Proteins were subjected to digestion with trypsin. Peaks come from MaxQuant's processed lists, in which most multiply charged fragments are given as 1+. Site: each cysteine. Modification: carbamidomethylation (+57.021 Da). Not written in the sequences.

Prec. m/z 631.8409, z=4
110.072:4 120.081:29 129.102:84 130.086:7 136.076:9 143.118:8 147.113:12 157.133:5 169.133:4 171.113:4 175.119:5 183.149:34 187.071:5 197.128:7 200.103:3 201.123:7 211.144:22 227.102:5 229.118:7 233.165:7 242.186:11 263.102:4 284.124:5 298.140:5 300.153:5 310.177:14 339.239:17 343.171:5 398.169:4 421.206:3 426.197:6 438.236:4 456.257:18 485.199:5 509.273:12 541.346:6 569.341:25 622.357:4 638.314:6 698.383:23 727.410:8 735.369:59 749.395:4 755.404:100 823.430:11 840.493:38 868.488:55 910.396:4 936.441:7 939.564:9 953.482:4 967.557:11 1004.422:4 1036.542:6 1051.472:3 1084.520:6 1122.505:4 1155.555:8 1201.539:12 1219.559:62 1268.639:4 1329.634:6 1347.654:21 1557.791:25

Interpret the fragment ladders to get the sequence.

With a charge of 4+, the precursor at m/z 631.8409 amounts to 2523.334 Da as a neutral molecule.

y series read C-terminus first; origin at water plus a proton (19.018):
y1 147.113: +128.095 = K
y2 310.177: +163.064 = Y
y3 438.236: +128.059 = Q
y4 509.273: +71.037 = A
y5 638.314: +129.041 = E
y6 735.369: +97.055 = P
y8 936.441: +201.072 = a gap, perhaps N + S
y9 1051.472: +115.031 = D
y10 1122.505: +71.033 = A
y11 1219.559: +97.054 = P
y12 1347.654: +128.095 = K
y14 1557.791: +210.137 = a gap, perhaps L/I + P
Final y -> MH+: 966.55 = a gap (residues unknown)

From the N-terminus, the b series, with one proton (1.007) as its origin:
b(n) 343.171: +342.164 = a gap, perhaps R + W
b(n) 456.257: +113.086 = L/I
b(n) 569.341: +113.084 = L/I
b(n) 698.383: +129.042 = E
b(n) 755.404: +57.021 = G
b(n) 868.488: +113.084 = L/I
b(n) 967.557: +99.069 = V

Combined: [gap 342.164]LLEGLV[gap 210.137]KPAD[gap 201.072]PEAQYK. These steps give only the mass of each gap. L is written for L/I.

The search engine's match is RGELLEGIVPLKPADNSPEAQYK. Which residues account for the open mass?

The gap of 342.164 is RGE, calculated 342.165.
The gap of 210.137 is PL, calculated 210.137.
The gap of 201.072 is NS, calculated 201.075.
The whole peptide comes to 2523.333 Da, against 2523.334 measured.

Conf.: 0.99
What each peak is:
147.113,y1+
310.177,y2+
438.236,y3+
509.273,y4+
638.314,y5+
735.369,y6+
936.441,y8+
1051.472,y9+
1122.505,y10+
1219.559,y11+
1347.654,y12+
1557.791,y14+
343.171,b3+
456.257,b4+
569.341,b5+
698.383,b6+
755.404,b7+
868.488,b8+
967.557,b9+
129.102,y1-H2O+
130.086,y1-NH3+
421.206,y3-NH3+
1201.539,y11-H2O+
1329.634,y12-H2O+
541.346,a5+
727.410,a7+
840.493,a8+
939.564,a9+
143.118,GI-CO internal
169.133,VP-CO internal
171.113,GI internal
183.149,PL-CO internal
187.071,GE internal
197.128,VP internal
200.103,AQ internal
211.144,PL internal
227.102,PE internal
242.186,LK internal
284.124,PAD internal
298.140,PEA internal
300.153,GEL internal
339.239,PLK internal
398.169,PADN internal
426.197,PEAQ internal
485.199,PADNS internal
622.357,PLKPAD internal
136.076,imm. Y